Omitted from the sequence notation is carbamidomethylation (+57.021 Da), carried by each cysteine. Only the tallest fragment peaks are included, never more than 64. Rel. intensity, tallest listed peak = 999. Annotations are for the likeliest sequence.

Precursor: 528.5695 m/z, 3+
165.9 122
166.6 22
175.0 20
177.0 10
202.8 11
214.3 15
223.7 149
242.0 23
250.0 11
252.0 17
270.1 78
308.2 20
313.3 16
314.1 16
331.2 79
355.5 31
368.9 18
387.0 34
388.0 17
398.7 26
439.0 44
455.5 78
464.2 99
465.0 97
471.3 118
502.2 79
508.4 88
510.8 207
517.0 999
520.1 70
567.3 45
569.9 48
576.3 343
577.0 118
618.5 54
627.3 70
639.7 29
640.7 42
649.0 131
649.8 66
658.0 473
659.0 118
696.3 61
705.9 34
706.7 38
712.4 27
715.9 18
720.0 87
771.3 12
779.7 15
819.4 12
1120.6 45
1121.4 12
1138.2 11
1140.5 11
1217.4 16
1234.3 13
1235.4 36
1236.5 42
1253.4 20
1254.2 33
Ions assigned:
- y1 +R, 175.0
- y2 +R, 331.2
- y2 2+, 165.9
- y3 2+ +D, 223.7
- y7 2+, 464.2
- y9 2+ +SH, 576.3
- y10 2+ +Y, 658.0
- b2 +[Delta:H(2)C(2)]-EN, 270.1
- b4 +YS, 520.1
- b9 2+, 569.9
- b10 2+ +D, 627.3
- y9-H2O 2+, 567.3
- y10-H2O 2+, 649.0
- b4-H2O, 502.2
- b10-H2O, 1235.4
- b10-NH3, 1236.5
- b11-H2O 2+, 696.3
- a2, 242.0
- y11-NH3 3+ or y11-H2O 3+, 471.3
Top candidate: [Delta:H(2)C(2)]-ENYSHHTQDDRR
Confidence in the match: 85%
Modifications: an acetaldehyde adduct on the N-terminus
Calculated mass: 1582.6873 Da
Mass error: -0.4 ppm
Explained intensity: 44%
Bond coverage: 7 of 11
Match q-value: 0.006
Protein match: TATA-binding protein-associated factor 2N (TAF15, Q92804)
Precursor neutral mass: 1582.687 Da

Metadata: The analysed material came from Homo sapiens. The sample: strain: MCF-7; material: cells; extract: immunoprecipitate, in-gel trypsin digest. Protease used: trypsin. Fragment tolerance: 0.5 m/z.